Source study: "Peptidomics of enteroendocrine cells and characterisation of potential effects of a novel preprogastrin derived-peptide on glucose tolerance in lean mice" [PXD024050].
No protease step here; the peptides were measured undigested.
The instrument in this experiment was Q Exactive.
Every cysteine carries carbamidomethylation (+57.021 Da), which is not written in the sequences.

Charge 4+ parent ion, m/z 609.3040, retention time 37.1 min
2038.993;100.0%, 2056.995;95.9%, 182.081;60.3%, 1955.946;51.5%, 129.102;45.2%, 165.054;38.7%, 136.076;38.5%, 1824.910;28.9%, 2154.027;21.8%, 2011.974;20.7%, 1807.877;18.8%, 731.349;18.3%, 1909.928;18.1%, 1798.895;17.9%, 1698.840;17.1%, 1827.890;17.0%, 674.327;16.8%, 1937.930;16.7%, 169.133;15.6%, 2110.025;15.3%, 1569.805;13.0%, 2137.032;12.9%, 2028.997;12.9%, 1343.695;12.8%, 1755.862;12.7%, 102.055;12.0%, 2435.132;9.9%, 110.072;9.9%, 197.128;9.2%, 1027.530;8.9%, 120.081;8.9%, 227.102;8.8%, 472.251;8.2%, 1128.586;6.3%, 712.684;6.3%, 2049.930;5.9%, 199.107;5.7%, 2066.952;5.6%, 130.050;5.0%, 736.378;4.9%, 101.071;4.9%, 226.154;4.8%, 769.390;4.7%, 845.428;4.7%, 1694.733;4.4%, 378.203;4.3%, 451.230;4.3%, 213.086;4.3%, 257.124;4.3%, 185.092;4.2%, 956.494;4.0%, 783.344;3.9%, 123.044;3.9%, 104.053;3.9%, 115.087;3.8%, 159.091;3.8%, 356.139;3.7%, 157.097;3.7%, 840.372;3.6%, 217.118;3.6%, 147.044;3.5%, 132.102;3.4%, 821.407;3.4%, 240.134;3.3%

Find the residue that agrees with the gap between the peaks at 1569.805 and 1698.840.
The step is 129.035; glutamate (E) has residue mass 129.043 and matches it.

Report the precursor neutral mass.
2433.187 Da. Working: subtract the proton mass 1.00728 from the m/z, then multiply by 4.

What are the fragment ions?
102.055 Imm-E, 104.053 Imm-M, 120.081 b2-NH3²⁺, 136.076 Imm-Y, 157.097 internal-SP-CO, 169.133 internal-PV-CO, 182.081 y1, 185.092 internal-SP, 197.128 internal-PV, 199.107 internal-TP, 226.154 internal-PK, 227.102 internal-PE, 378.203 y3, 472.251 b4, 674.327 b6, 731.349 b7, 956.494 b9, 1027.530 b10, 1128.586 b11, 1343.695 b13, 1569.805 b15, 1698.840 b16, 1755.862 b17, 1937.930 b19-H2O, 1955.946 b19, 2028.997 a20, 2038.993 b20-H2O, 2056.995 b20, 2137.032 b21-NH3, 2154.027 b21

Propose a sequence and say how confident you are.
VRTDMAGPKATKSPEEGAETPVY
Chance of being right: 99%

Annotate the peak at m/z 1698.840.
m/z 1698.840: b16, the first 16 residues (VRTDMAGPKATKSPEE), charge 1+.

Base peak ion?
The peak at m/z 2038.993 comes from b20-H2O, that is, the first 20 residues (VRTDMAGPKATKSPEEGAET), charge 1+ after loss of water.